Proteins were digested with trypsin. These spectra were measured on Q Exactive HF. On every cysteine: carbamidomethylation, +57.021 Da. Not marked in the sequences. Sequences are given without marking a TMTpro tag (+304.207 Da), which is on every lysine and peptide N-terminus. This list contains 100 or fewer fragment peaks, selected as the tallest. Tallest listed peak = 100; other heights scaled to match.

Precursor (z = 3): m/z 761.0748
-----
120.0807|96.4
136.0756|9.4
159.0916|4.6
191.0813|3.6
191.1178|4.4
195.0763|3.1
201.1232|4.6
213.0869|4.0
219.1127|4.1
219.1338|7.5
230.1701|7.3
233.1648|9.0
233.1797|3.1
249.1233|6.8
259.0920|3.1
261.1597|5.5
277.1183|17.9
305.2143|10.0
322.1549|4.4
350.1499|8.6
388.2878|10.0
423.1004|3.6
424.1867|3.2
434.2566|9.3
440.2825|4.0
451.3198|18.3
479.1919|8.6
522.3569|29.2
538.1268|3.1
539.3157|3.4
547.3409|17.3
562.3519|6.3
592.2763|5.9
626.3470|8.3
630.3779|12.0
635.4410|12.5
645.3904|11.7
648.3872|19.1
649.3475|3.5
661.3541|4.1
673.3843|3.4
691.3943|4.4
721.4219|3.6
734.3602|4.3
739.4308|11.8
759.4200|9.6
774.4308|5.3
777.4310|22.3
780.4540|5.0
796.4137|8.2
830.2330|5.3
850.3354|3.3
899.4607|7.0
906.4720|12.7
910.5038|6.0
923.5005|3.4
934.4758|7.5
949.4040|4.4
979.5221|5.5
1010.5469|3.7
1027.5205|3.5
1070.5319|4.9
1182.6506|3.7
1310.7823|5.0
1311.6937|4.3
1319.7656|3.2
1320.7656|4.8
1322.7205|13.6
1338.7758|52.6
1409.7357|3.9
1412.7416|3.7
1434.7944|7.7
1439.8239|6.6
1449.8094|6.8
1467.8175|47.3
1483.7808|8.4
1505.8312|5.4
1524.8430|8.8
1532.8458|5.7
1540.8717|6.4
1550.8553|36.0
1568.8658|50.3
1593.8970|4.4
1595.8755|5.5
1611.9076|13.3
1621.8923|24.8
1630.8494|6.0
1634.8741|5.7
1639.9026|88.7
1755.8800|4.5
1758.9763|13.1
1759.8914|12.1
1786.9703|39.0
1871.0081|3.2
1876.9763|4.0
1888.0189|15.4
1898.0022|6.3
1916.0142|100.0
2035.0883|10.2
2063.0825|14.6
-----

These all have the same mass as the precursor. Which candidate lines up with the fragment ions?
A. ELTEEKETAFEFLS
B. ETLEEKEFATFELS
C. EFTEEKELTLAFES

Answer: A, ELTEEKETAFEFLS.

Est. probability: 99%
Labelled peaks: [(219.1338, "y2"), (434.2566, "b1"), (547.3409, "b2"), (648.3872, "b3"), (777.4310, "b4"), (906.4720, "b5"), (1338.7758, "b6"), (1467.8175, "b7"), (1568.8658, "b8"), (1639.9026, "b9"), (1786.9703, "b10"), (1916.0142, "b11"), (2063.0825, "b12"), (201.1232, "y2-H2O"), (630.3779, "b3-H2O"), (759.4200, "b4-H2O"), (1320.7656, "b6-H2O"), (1449.8094, "b7-H2O"), (1550.8553, "b8-H2O"), (1621.8923, "b9-H2O"), (1898.0022, "b11-H2O"), (1310.7823, "a6"), (1439.8239, "a7"), (1540.8717, "a8"), (1611.9076, "a9"), (1758.9763, "a10"), (1888.0189, "a11"), (2035.0883, "a12"), (191.1178, "AF-CO internal"), (219.1127, "AF internal"), (233.1648, "FL-CO internal"), (249.1233, "FE-CO internal"), (259.0920, "EE internal"), (261.1597, "FL internal"), (277.1183, "FE internal"), (424.1867, "FEF internal"), (562.3519, "EK internal"), (673.3843, "EEK-H2O internal"), (691.3943, "EEK internal"), (120.0807, "Imm-F"), (305.2143, "cleaved tag")]